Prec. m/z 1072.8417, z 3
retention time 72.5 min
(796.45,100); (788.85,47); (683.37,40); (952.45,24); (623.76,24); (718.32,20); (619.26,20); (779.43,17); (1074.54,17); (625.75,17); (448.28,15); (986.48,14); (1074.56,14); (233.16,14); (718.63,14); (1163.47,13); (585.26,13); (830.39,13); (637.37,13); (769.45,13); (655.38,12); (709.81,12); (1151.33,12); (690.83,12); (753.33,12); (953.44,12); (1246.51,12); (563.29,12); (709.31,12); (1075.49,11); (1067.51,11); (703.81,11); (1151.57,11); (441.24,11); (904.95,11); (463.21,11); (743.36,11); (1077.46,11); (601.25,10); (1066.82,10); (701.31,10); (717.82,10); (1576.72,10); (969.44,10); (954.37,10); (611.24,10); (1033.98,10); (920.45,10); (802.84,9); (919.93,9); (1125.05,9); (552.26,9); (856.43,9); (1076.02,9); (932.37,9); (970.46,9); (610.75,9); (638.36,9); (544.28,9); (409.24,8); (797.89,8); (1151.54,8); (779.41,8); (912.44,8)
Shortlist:
  GQFH[Carbamidomethyl]EYQESTIGAAFLTQTVC[Carbamidomethyl]LDDTTVK, probability 15%
  [Carbamidomethyl]-GQFHEYQESTIGAAFLTQTVC[Carbamidomethyl]LDDTTVK, probability 10%
  something else, probability 75%
The fragments leave the site open.
Annotated peaks (best match): 448.28 -> y4 | 1151.57 -> y10 | 690.83 -> y12^2+ | 856.43 -> y15^2+ | 920.45 -> y17^2+ | 1163.47 -> b9 | 717.82 -> b12^2+ | 753.33 -> b13^2+ | 1576.72 -> b14 | 788.85 -> b14^2+ | 969.44 -> b17^2+ | 1246.51 -> b10-H2O | 623.76 -> b10-H2O^2+ | 709.31 -> b12-NH3^2+ | 1075.49 -> b19-NH3^2+ | 1125.05 -> b20-NH3^2+ | 1066.82 -> precursor-H2O^3+ | 709.81 -> b12-NH3^2+ M+1

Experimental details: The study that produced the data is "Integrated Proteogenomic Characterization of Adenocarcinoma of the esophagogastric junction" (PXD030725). The sample analysed here came from Homo sapiens. Sample conditions: material: esophagogastric junction tissue. The proteins underwent trypsin digestion. Spectra from autoflex.